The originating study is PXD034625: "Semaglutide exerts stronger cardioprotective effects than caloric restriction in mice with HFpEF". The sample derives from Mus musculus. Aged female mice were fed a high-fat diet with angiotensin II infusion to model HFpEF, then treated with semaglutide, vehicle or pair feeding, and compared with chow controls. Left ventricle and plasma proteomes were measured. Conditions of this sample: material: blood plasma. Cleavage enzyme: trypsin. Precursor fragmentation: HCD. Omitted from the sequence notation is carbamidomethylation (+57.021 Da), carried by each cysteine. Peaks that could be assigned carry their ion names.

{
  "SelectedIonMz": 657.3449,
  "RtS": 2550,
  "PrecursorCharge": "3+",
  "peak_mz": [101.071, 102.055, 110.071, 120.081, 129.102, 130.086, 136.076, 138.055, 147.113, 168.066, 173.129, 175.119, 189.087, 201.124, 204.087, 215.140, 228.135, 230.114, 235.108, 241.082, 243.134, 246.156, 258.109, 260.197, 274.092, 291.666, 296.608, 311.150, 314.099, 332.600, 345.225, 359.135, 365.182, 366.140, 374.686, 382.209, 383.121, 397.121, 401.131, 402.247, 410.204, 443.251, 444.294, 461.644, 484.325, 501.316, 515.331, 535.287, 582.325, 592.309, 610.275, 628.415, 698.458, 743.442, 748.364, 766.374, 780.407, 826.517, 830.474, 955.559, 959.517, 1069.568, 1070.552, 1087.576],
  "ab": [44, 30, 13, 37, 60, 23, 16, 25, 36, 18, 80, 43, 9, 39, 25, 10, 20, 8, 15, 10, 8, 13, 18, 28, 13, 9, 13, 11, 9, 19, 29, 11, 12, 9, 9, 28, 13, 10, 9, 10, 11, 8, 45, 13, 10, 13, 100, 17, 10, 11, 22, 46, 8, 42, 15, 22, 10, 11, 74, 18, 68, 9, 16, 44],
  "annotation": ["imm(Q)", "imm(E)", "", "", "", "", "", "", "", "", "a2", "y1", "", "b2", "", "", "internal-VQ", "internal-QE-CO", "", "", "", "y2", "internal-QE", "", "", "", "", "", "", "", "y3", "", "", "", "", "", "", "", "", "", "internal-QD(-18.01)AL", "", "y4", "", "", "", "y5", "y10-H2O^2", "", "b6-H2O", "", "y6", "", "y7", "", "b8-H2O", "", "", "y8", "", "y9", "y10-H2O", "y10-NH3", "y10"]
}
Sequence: TVQD(-18.01)ALSSVQESDIAVVAR (prob. 0.70); or TVQDALS(-18.01)SVQESDIAVVAR (prob. 0.05); or TVQDALSS(-18.01)VQESDIAVVAR (prob. 0.05)
Protein's organism: Mus musculus; Measured neutral mass: 1969.013 Da